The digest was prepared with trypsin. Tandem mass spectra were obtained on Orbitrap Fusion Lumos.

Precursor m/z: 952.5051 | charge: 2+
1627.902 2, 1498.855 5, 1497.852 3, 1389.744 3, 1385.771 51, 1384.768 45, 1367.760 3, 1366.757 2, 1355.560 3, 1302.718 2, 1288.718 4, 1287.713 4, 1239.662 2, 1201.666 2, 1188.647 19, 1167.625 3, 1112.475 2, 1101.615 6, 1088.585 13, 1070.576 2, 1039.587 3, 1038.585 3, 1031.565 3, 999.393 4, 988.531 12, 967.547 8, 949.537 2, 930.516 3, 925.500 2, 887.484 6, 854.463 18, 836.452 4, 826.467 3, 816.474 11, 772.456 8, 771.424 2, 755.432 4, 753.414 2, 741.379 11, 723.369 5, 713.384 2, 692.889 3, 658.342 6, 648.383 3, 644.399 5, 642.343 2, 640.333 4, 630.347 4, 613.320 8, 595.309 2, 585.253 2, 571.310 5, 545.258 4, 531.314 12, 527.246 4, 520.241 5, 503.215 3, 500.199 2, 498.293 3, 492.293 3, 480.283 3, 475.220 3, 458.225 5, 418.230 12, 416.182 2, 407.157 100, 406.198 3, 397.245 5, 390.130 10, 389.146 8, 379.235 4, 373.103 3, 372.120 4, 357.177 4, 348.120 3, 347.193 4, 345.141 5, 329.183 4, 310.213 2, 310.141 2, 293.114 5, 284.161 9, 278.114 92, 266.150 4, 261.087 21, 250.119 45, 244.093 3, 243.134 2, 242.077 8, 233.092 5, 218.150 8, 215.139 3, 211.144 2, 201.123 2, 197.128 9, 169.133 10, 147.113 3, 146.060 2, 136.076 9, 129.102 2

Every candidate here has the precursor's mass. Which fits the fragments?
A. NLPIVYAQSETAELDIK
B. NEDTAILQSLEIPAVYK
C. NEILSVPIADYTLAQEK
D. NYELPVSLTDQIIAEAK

The answer is D, NYELPVSLTDQIIAEAK.

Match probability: 0.99
Fragment ions: 147.113 -> y1, 218.150 -> y2, 347.193 -> y3, 418.230 -> y4, 531.314 -> y5, 644.399 -> y6, 772.456 -> y7, 887.484 -> y8, 988.531 -> y9, 1101.615 -> y10, 1188.647 -> y11, 1287.713 -> y12, 1384.768 -> y13, 692.889 -> y13++, 1497.852 -> y14, 278.114 -> b2, 407.157 -> b3, 520.241 -> b4, 129.102 -> y1-H2O, 201.123 -> y2-NH3, 329.183 -> y3-H2O, 755.432 -> y7-NH3, 1366.757 -> y13-H2O, 261.087 -> b2-NH3, 389.146 -> b3-H2O, 390.130 -> b3-NH3, 503.215 -> b4-NH3, 250.119 -> a2, 169.133 -> internal PV-CO, 197.128 -> internal PV, 211.144 -> internal LP, 215.139 -> internal LT, 243.134 -> internal EL, 244.093 -> internal DQ, 266.150 -> internal PVS-H2O, 284.161 -> internal PVS, 293.114 -> internal YE, 310.213 -> internal LPV, 345.141 -> internal TDQ, 357.177 -> internal DQI, 397.245 -> internal LPVS, 406.198 -> internal YEL, 458.225 -> internal LTDQ, 498.293 -> internal PVSLT, 613.320 -> internal PVSLTD, 136.076 -> imm. Y, 1288.718 -> y12 13C, 1367.760 -> y13-H2O 13C, 1385.771 -> y13 13C, 1498.855 -> y14 13C